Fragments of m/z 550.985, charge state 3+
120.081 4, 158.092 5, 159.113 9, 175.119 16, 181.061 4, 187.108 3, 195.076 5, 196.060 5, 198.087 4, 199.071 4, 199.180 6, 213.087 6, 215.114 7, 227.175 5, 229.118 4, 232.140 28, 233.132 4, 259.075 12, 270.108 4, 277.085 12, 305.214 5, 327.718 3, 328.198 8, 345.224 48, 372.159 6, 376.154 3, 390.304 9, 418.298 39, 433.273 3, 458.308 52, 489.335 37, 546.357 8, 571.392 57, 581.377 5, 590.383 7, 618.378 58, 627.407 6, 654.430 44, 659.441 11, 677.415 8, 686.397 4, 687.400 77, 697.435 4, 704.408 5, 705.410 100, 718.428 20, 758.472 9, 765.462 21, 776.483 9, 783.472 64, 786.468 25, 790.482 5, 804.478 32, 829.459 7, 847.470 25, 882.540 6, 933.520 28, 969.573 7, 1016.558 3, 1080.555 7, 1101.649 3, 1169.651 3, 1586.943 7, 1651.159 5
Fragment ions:
- 158.092: y1-NH3+
- 159.113: int. SV-CO
- 175.119: y1+
- 187.108: int. SV
- 199.180: int. LI-CO
- 215.114: y2-NH3+
- 227.175: int. LI
- 229.118: int. VE
- 232.140: y2+
- 259.075: int. EM[Oxidation]-H2O
- 277.085: int. EM[Oxidation]
- 305.214: cleaved tag
- 328.198: y3-NH3+
- 345.224: y3+
- 376.154: int. VEM[Oxidation]
- 390.304: a1+
- 418.298: b1+
- 458.308: y4+
- 489.335: b2+
- 571.392: y5+
- 590.383: a3+
- 618.378: b3+
- 654.430: y6-CH4SO+
- 677.415: a4+
- 687.400: b4-H2O+
- 705.410: b4+
- 718.428: y6+
- 776.483: a5+
- 783.472: y7-CH4SO+
- 786.468: b5-H2O+
- 804.478: b5+
- 829.459: y7-H2O+
- 847.470: y7+
- 882.540: y8-CH4SO+
- 933.520: b6+
- 969.573: y9-CH4SO+
- 1016.558: b7-CH4SO+
- 1080.555: b7+
- 1169.651: y11-CH4SO+
First choice: [TMTpro]-IAESVEM[Oxidation]LILGR (very strong, 99%)
Monoisotopic mass: 1649.9347 Da; Bond coverage: 11 of 11; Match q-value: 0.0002; Organism: Rattus norvegicus; Residues whose order the peaks leave open: none

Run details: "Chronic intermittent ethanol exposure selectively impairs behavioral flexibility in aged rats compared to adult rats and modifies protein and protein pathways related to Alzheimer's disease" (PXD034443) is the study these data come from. The sample analysed here came from Rattus norvegicus. Sample conditions: material: hippocampus; time: aged (70 weeks old at start); tmt mix: ethanol gavage and water gavage rats; fraction: 12. The digest was prepared with trypsin. The mass spectrometer was Q Exactive HF.